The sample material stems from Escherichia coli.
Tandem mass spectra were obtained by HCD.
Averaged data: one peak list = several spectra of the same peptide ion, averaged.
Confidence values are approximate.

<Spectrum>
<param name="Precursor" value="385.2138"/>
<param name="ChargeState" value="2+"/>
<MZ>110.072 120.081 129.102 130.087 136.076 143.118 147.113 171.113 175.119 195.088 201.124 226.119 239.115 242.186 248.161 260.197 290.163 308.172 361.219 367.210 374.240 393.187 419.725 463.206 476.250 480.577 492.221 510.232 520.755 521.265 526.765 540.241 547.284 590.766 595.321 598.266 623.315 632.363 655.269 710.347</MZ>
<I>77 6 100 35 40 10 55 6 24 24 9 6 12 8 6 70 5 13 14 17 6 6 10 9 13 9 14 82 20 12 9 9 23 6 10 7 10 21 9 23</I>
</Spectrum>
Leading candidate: HGISN(+0.98)LK, probability 99%
Explained intensity: 65%
Bonds covered: 5 of 6
From protein: Carbonic anhydrase 2 (can, P61517)
Taxon: Escherichia coli
Labelled peaks: 129.102 = y1-H2O+; 510.232 = b5+; 110.072 = imm H; 260.197 = y2+; 147.113 = y1+; 130.087 = y1-NH3+; 195.088 = b2+; 632.363 = y6+; 492.221 = b5-H2O+; 308.172 = b3+; 623.315 = b6+; 143.118 = int. GI-CO; 595.321 = a6+; 201.124 = int. IS; 242.186 = y2-H2O+; 171.113 = int. GI; 290.163 = b3-H2O+